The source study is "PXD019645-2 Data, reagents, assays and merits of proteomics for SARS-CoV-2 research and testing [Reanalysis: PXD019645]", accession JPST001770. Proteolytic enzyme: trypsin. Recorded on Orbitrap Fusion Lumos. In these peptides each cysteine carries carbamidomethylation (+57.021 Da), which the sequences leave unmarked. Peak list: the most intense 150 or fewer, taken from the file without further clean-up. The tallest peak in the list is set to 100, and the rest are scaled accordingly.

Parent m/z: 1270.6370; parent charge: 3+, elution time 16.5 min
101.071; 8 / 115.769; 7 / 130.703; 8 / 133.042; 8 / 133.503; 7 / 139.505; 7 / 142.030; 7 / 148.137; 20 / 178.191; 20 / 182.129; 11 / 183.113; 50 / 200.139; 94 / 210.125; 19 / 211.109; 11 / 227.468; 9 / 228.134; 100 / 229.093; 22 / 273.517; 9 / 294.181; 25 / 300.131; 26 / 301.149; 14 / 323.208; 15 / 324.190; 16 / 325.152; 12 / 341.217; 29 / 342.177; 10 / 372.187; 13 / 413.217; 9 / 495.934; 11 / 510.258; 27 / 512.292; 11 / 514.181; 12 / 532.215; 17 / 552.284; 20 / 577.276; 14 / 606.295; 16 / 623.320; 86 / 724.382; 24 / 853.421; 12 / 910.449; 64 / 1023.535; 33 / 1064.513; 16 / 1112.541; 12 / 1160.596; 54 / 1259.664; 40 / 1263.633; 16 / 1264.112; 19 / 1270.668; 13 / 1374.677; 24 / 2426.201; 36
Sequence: QVINNACATQAIVSVLLNCTHQDVHLGETLSEFK, probability 0.90
Modifications: only the fixed ones
Matched intensity: 73%
Cleavages seen: 13 of 33
Neutral mass: 3808.889 Da
Residues the ladder does not order: Q1-V2, N4-I12, V13-L16, L17-Q22, T29-L30, S31-E32, F33-K34
Annotated peaks: y2+ at 294.181, y4+ at 510.258, y6+ at 724.382, y7+ at 853.421, y8+ at 910.449, y9+ at 1023.535, y10+ at 1160.596, y11+ at 1259.664, y12+ at 1374.677, y18++ at 1064.513, y22++ at 1263.633, b2+ at 228.134, b3+ at 341.217, y19-NH3++ at 1112.541, b2-H2O+ at 210.125, b2-NH3+ at 211.109, b3-H2O+ at 323.208, b3-NH3+ at 324.190, b5-NH3+ at 552.284, b6-NH3+ at 623.320, a1+ at 101.071, a2+ at 200.139, int NN at 229.093, int NNA at 300.131, int ATQ at 301.149, int INN at 342.177, int ATQA at 372.187, int INNA at 413.217, imm(C(cam)) at 133.042